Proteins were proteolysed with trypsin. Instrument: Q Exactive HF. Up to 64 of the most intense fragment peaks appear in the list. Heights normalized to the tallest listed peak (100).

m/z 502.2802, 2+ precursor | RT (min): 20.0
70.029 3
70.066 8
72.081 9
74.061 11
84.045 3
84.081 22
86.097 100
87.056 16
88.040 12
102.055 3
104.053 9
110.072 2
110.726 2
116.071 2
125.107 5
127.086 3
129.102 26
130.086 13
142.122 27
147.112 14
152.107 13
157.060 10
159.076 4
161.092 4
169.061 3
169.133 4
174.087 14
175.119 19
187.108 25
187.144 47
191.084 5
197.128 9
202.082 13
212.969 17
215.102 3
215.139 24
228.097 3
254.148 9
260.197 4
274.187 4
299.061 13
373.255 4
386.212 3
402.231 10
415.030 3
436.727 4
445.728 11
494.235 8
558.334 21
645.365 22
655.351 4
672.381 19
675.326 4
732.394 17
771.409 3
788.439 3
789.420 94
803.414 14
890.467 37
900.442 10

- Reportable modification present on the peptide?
  No.

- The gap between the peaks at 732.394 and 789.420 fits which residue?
  The step is 57.026; glycine (G) has residue mass 57.021 and matches it.

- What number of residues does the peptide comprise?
  Number of residues: 10.

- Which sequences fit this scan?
  1. LTGSSGQVVR | firm, 99%

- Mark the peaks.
  86.097 (L/I immonium) | 789.420 (y8+) | 187.144 (a2+) | 890.467 (y9+) | 215.139 (b2+) | 645.365 (y6+) | 558.334 (y5+) | 175.119 (y1+) | 732.394 (y7+) | 74.061 (T immonium) | 72.081 (V immonium) | 254.148 (b3-H2O+) | 197.128 (b2-H2O+) | 373.255 (y3+) | 436.727 (y9-H2O++) | 159.076 (internal TG) | 274.187 (y2+) | 771.409 (y8-H2O+) | 386.212 (y8-H2O++) | 84.045 (Q-NH3 immonium)